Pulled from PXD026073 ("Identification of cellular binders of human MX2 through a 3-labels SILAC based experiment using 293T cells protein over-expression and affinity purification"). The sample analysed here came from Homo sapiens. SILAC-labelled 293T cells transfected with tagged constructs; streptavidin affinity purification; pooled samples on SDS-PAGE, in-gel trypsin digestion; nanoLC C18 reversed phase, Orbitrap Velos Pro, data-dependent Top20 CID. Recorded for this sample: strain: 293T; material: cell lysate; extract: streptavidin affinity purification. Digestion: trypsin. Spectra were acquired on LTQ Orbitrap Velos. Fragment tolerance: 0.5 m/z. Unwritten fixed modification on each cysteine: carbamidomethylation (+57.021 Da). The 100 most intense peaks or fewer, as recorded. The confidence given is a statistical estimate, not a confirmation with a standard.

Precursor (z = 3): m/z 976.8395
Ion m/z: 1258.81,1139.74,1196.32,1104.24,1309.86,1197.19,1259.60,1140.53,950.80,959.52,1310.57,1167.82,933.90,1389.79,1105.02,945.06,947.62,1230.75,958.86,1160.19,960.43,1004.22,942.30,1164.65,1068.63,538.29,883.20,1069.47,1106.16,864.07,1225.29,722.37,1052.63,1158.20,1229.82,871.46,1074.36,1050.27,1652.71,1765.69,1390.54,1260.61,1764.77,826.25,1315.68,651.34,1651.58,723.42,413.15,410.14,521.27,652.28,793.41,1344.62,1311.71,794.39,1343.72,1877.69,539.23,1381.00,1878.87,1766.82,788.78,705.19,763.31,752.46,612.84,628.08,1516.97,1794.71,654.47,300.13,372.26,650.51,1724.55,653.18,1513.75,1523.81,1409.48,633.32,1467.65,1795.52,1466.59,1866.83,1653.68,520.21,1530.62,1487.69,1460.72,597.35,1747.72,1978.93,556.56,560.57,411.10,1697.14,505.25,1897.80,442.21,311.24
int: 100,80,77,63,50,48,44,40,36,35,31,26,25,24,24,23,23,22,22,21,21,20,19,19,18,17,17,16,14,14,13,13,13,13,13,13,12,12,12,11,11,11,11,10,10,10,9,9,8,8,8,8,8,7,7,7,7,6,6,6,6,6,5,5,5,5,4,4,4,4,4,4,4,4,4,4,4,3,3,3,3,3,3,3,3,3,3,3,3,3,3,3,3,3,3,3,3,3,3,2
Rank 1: DLALPIGNELEEDLEILEEAALQVCK[+4.0251]
ID confidence: 0.98
Mods: a SILAC label on K26 | Share of listed intensity explained: 43% | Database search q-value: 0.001 | Taxon: Homo sapiens | Precursor neutral mass: 2927.497 Da | Order not fixed by the main ion series: D1-A3, P5-E15, L17-E18, C25-K26
Peak annotations: {"311.24": "y2", "410.14": "y3", "538.29": "y4", "651.34": "y5", "722.37": "y6", "793.41": "y7", "1164.65": "y10", "1258.81": "y22^2+", "1315.68": "y23^2+", "300.13": "b3", "413.15": "b4", "1651.58": "b15", "826.25": "b15^2+", "1764.77": "b16", "883.20": "b16^2+", "1004.22": "b18^2+", "1104.24": "b20^2+", "1139.74": "b21^2+", "1196.32": "b22^2+", "1309.86": "b24^2+", "520.21": "y4-H2O", "521.27": "y4-NH3", "633.32": "y5-H2O", "1389.79": "b25^2+ or y12-NH3", "411.10": "y3 isotope", "539.23": "y4 isotope", "1652.71": "b15 isotope", "1765.69": "b16 isotope"}